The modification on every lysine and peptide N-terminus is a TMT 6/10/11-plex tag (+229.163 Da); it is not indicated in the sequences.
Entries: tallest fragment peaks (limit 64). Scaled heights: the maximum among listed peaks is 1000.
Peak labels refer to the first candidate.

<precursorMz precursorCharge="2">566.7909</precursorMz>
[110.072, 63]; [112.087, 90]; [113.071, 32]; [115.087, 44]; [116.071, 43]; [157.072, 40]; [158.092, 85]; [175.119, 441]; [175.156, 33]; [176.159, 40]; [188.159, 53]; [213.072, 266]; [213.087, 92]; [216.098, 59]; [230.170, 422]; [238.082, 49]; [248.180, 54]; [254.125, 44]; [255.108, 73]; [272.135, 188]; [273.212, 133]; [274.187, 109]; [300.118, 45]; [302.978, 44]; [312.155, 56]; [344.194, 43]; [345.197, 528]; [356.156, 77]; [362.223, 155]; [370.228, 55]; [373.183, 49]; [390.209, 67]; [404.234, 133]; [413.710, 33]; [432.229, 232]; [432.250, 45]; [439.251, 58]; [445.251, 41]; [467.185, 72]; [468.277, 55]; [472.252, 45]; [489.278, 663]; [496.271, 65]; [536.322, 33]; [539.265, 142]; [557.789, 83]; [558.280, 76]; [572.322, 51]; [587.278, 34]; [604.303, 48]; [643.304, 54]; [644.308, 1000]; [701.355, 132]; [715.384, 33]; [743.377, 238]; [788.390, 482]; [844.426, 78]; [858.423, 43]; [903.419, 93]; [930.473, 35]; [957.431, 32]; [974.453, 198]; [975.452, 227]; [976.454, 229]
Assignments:
- y1, 175.119
- y3, 390.209
- y4, 489.278
- y5, 604.303
- y6, 701.355
- y7, 788.390
- b1, 345.197
- b2, 432.229
- b4, 644.308
- b5, 743.377
- b6, 844.426
- y1-NH3, 158.092
- y2-NH3, 272.135
- y3-NH3, 373.183
- y4-NH3, 472.252
- y5-NH3, 587.278
- a2, 404.234
- a5, 715.384
- precursor-H2O²⁺, 557.789
- precursor-NH3²⁺, 558.280
- PD internal, 213.087
- TN internal, 216.098
- SPD internal, 300.118
- PDV internal, 312.155
- imm. R-NH3, 112.087
- intact tag, 230.170
Likeliest peptide: DSPDVTNR [very strong]
Mods: only the fixed ones
Elemental formula: C43[13C]4H78N13[15N]O18
Error: -4.5 ppm
Explained intensity: 65%
Bond coverage: 7 of 7
Protein's organism: Equus caballus
Residues the ladder does not order: none

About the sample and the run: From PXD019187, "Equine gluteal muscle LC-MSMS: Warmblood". Organism: Equus caballus. Experimental condition: strain: Warmblood; material: gluteus medius muscle; mixed groups: myofibrillar myopathy and control horses in one TMT10 set; extract: RIPA buffer protein extract, tryptic peptides. Proteins were proteolysed with trypsin. Analysis was carried out on Q Exactive HF.